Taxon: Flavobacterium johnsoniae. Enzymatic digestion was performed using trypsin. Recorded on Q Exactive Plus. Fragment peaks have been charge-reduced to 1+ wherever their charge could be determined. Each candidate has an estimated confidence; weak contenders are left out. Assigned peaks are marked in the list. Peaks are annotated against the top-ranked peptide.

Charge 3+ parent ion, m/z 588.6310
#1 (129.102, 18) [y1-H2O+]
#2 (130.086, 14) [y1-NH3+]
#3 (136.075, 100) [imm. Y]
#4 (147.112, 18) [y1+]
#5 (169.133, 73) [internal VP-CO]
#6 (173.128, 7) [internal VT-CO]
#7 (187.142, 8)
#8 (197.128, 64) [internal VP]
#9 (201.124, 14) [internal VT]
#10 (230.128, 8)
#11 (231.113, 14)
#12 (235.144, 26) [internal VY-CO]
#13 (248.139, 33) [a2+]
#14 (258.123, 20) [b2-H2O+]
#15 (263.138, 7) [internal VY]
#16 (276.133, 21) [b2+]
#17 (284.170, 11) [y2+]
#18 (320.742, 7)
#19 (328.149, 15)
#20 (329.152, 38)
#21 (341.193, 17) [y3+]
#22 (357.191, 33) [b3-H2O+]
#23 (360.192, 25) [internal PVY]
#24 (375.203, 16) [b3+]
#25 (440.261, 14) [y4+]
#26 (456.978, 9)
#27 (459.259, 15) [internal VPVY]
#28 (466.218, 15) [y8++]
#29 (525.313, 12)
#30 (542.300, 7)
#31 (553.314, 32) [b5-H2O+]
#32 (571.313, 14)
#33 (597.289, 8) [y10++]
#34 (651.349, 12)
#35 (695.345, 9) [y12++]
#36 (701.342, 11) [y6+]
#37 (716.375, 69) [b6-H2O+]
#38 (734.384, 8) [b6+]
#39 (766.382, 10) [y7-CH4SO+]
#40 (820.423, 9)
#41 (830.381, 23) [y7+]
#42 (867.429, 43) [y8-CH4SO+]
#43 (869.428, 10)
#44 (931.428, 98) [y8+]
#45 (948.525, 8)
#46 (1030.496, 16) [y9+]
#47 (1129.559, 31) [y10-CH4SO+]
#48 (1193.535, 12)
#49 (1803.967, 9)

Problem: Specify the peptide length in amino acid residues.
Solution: It has 15 residues.

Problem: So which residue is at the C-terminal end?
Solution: K = lysine.

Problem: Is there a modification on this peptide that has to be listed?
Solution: Yes. Reportable: oxidation on M11.

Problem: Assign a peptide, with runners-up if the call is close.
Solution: QFVPVYVTENM(+15.99)VGHK
Match confidence: high

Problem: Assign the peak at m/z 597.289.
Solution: m/z 597.289 represents y10++, namely the last 10 residues (YVTENMVGHK), charge 2+.

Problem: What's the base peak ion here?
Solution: That's imm. Y at m/z 136.075, in other words the immonium ion of tyrosine.

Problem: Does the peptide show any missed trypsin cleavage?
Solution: No missed sites.

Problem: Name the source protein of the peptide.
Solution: Small ribosomal subunit protein uS19 (rpsS, A5FMZ6), residues 56 to 70.